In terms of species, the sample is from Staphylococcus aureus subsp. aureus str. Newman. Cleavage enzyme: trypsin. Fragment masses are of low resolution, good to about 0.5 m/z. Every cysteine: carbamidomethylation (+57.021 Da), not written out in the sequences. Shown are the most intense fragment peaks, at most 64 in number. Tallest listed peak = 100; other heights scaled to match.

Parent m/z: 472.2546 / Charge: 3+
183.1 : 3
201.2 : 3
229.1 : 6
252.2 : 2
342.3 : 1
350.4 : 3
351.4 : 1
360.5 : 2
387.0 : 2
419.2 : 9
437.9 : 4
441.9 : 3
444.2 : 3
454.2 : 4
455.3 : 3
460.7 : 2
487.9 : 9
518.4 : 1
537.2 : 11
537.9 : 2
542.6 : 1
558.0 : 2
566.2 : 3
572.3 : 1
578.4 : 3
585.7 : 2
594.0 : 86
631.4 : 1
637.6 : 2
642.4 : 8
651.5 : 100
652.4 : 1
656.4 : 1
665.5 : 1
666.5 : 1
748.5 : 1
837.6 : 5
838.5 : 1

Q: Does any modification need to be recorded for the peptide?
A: Yes. Mods: a heavy SILAC label on K12.

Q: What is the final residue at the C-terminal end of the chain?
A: K, lysine.

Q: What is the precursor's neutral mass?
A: The m/z less the proton mass (1.00728), all multiplied by 3, is 1413.742 Da.

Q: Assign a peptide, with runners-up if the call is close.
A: IDLVHPDELMPK[Label:13C(6)15N(2)]
Reliability: 99%

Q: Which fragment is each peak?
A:
  201.2 a2
  229.1 b2
  419.2 y7++
  460.7 b8++
  487.9 y8++
  537.2 y9++
  578.4 b5
  594.0 y10++
  642.4 y11-H2O++
  651.5 y11++
  837.6 y7
  838.5 y7 isotope

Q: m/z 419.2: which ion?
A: m/z 419.2 is due to y7++, that is, the last 7 residues (PDELMPK), charge 2+.

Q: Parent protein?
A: GTPase Era (era, A6QHB0), residues 124 to 135.